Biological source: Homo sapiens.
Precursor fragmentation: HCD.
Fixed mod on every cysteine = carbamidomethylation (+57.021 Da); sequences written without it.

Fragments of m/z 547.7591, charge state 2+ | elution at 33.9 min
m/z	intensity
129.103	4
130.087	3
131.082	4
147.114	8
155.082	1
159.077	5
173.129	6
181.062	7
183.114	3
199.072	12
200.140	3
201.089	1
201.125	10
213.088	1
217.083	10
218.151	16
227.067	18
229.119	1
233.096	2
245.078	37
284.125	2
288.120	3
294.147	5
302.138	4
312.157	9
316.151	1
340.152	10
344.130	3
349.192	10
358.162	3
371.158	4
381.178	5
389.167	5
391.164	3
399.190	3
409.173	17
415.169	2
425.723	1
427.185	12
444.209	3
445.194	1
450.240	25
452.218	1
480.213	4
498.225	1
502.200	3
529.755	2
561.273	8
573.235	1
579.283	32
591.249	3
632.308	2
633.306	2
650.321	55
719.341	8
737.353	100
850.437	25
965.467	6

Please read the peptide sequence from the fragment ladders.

Neutral precursor mass: 1093.504 Da, from m/z 547.7591 at charge 2+.

y ions read from the C-terminal end; the starting point is water plus a proton (19.018):
y1 147.114: +128.096 = K
y2 218.151: +71.037 = A
y3 349.192: +131.041 = M
y4 450.240: +101.048 = T
y5 579.283: +129.043 = E
y6 650.321: +71.038 = A
y7 737.353: +87.032 = S
y8 850.437: +113.084 = L/I
y9 965.467: +115.030 = D
MH+ exceeds the last y ion by 129.04, corresponding to E

From the N-terminus, the b series, with one proton (1.007) as its origin:
b2 245.078: +244.071 = a gap (could be D + E, or M(+15.99) + P, in either order)
b3 358.162: +113.084 = L/I
b4 445.194: +87.032 = S

Peptide matched to the spectrum: EDLSAETMAK, computed mass 1093.496 Da. The steps do not tell L from I, so the letters chosen there are not shown by the ladders.

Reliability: confident
Peak labels: 129.103 (y1-H2O+) | 130.087 (y1-NH3+) | 131.082 (int. SA-CO) | 147.114 (y1+) | 159.077 (int. SA) | 200.140 (y2-H2O+) | 201.089 (int. AE) | 201.125 (y2-NH3+) | 217.083 (a2+) | 218.151 (y2+) | 227.067 (b2-H2O+) | 229.119 (int. DL) | 233.096 (int. TM) | 245.078 (b2+) | 284.125 (int. AET-H2O) | 288.120 (int. SAE) | 302.138 (int. AET) | 316.151 (int. DLS) | 340.152 (b3-H2O+) | 349.192 (y3+) | 358.162 (b3+) | 389.167 (int. SAET) | 425.723 (y8++) | 427.185 (b4-H2O+) | 445.194 (b4+) | 450.240 (y4+) | 498.225 (b5-H2O+) | 561.273 (y5-H2O+) | 579.283 (y5+) | 632.308 (y6-H2O+) | 650.321 (y6+) | 719.341 (y7-H2O+) | 737.353 (y7+) | 850.437 (y8+) | 965.467 (y9+)